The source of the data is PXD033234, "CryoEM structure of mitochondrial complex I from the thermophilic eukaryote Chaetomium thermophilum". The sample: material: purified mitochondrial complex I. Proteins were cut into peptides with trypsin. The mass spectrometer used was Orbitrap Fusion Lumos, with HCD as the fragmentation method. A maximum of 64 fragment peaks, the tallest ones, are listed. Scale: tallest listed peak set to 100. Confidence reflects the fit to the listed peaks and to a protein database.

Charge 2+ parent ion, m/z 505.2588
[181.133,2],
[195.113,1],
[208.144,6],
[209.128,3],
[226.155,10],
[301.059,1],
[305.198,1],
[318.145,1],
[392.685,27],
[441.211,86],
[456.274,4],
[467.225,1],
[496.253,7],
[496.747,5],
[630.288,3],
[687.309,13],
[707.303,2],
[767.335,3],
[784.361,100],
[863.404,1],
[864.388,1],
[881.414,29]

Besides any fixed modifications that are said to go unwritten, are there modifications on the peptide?
Modifications to report: none.

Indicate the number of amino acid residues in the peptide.
The peptide is 8 residues long.

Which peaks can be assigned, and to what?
{"y3 +YER": 467.225, "y4 +Y": 630.288, "y5 +G": 687.309, "y6 +P": 784.361, "y6^2+": 392.685, "y7 +P": 881.414, "y7^2+": 441.211, "b2 +KP": 226.155, "y6-17": 767.335, "y7-18": 863.404, "y7-17": 864.388, "b2-18": 208.144, "b2-17": 209.128, "b3-18": 305.198, "p-18^2+": 496.253, "p-17^2+": 496.747, "PP internal": 195.113, "PGY internal": 318.145, "PPGYYE internal": 707.303}

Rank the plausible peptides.
KPPGYYER, probability 0.99

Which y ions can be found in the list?
y3, y4, y5, y6 and y7.

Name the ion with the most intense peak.
Assignment for m/z 784.361: y6, i.e. the last 6 residues (PGYYER), charge 1+.